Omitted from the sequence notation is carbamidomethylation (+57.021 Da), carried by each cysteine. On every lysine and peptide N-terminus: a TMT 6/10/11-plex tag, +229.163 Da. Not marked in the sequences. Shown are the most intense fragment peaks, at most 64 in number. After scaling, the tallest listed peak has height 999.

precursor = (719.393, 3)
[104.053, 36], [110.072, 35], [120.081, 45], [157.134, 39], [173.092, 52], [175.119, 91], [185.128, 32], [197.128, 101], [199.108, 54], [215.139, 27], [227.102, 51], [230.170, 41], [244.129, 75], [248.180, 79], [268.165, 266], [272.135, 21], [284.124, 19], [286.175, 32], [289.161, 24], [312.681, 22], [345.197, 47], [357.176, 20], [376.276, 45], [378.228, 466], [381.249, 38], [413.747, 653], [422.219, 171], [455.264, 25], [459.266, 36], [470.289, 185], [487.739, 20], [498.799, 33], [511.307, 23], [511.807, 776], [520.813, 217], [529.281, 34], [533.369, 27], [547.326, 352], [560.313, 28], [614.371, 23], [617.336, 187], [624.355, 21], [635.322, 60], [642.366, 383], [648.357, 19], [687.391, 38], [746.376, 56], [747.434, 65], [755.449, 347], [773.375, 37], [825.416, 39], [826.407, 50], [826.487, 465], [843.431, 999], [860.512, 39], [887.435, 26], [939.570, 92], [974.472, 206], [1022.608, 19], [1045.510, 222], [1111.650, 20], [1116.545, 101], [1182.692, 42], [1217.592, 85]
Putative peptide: DPSIIAITAAMPEGTGLNR
Confidence in the match: 99%
Modifications: only the fixed ones
Calculated monoisotopic mass: 2155.1510 Da
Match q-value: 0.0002
Ions assigned: 175.119 (y1), 289.161 (y2), 459.266 (y4), 560.313 (y5), 617.336 (y6), 746.376 (y7), 843.431 (y8), 422.219 (y8^2), 974.472 (y9), 487.739 (y9^2), 1045.510 (y10), 1116.545 (y11), 1217.592 (y12), 345.197 (b1), 529.281 (b3), 642.366 (b4), 755.449 (b5), 826.487 (b6), 939.570 (b7), 1111.650 (b9), 1182.692 (b10), 272.135 (y2-NH3), 825.416 (y8-H2O), 826.407 (y8-NH3), 624.355 (b4-H2O), 1022.608 (b8-H2O), 614.371 (a4), 157.134 (internal-IA-CO), 173.092 (internal-TA), 185.128 (internal-IA), 197.128 (internal-IT-H2O), 199.108 (internal-PE-CO), 215.139 (internal-IT), 227.102 (internal-PE), 244.129 (internal-TAA), 268.165 (internal-AIT-H2O), 284.124 (internal-PEG), 286.175 (internal-AIT), 104.053 (M immonium), 230.170 (whole tag)

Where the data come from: The biological source of the sample is Oceanidesulfovibrio marinus. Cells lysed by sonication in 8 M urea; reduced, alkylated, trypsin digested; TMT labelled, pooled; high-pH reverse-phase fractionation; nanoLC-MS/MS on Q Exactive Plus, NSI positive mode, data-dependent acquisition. Conditions of this sample: run type: fraction series; strain: CS1; material: cells. The protein sample was treated with trypsin for digestion. Precursors were fragmented using HCD; instrument: Q Exactive Plus.